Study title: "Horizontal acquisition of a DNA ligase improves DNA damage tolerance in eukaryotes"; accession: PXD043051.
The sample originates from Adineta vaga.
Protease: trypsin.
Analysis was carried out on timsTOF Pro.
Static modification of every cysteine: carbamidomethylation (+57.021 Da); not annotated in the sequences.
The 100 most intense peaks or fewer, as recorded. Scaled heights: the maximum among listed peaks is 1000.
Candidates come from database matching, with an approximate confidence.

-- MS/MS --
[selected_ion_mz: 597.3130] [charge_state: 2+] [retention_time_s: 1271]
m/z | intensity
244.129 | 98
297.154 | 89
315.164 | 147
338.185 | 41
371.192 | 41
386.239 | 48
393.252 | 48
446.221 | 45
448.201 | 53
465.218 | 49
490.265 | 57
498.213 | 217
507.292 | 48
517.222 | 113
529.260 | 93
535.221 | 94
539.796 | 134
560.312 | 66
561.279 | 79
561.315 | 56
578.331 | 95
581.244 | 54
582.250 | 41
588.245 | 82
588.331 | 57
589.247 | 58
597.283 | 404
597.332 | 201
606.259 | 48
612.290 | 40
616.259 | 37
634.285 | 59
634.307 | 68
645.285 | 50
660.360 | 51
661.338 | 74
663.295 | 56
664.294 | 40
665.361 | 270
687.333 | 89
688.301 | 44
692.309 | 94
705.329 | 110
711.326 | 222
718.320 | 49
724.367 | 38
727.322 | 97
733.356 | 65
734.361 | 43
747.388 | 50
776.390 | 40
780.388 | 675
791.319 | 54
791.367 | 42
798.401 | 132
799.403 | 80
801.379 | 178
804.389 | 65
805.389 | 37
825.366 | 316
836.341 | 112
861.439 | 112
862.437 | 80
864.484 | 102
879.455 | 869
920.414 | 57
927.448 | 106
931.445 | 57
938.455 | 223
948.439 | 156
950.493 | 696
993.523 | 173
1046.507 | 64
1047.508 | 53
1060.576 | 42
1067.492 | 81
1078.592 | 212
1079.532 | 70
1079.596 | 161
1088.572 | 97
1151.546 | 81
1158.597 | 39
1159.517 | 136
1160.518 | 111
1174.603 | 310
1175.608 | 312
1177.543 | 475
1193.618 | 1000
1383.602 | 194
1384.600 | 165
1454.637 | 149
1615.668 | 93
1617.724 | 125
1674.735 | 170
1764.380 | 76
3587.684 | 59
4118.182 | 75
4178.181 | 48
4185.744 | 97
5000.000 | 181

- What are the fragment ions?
  244.129 b2, 297.154 b3-H2O, 315.164 b3, 393.252 y3, 490.265 y4-NH3, 507.292 y4, 529.260 b5, 539.796 y10²⁺, 578.331 y5, 665.361 y6, 687.333 b7, 780.388 y7, 801.379 b8, 861.439 y8-H2O, 862.437 y8-H2O+i, 879.455 y8, 948.439 b9, 950.493 y9, 1060.576 y10-H2O, 1078.592 y10, 1079.596 y10+i, 1193.618 precursor

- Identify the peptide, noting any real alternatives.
  DKAVDSANFVK (confidence 99%)
Further peaks fit a co-eluting peptide: QELNNVCYR [z=2] - 338.185 y2, 371.192 b3, 498.213 y3, 597.283 y4, 711.326 y5, 825.366 y6, 938.455 y7, 1067.492 y8